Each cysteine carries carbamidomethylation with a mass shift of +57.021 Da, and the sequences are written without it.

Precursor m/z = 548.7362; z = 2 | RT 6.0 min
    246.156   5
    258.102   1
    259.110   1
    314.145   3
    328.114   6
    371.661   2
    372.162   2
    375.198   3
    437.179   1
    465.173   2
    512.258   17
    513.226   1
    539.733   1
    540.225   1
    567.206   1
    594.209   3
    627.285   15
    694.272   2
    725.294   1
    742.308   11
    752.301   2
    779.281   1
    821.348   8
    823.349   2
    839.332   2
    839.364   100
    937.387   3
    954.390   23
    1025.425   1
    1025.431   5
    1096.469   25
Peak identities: 246.156 y2 +AR | 375.198 y3 +E | 512.258 y4 +H | 627.285 y5 +D | 314.145 y5^2 | 742.308 y6 +D | 371.661 y6^2 | 839.364 y7 +P | 954.390 y8 +D | 1025.431 y9 +A | 513.226 y9^2 | 725.294 y6-NH3 | 821.348 y7-H2O | 567.206 b6-H2O | 539.733 precursor-H2O^2 | 540.225 precursor-NH3^2 | 1096.469 precursor | 328.114 int DPD | 465.173 int PDDH
Interpretation: AADPDDHEAR
Confidence: very strong, 99%
Runners-up: none found
Mods: none | Error: -0.2 ppm | Share of listed intensity explained: 92% | Backbone bonds with an ion: 8 of 9 | Protein: Thioredoxin (CCNA_00109, A0A0H3C5Z7) | Species: Caulobacter vibrioides | Stretches of unproven order: A9-R10

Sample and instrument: The sample comes from Caulobacter vibrioides NA1000. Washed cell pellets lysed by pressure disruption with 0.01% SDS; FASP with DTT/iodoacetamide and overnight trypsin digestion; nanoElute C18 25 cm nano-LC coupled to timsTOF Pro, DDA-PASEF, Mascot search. The enzyme used for digestion was trypsin. Spectrometer: timsTOF Pro.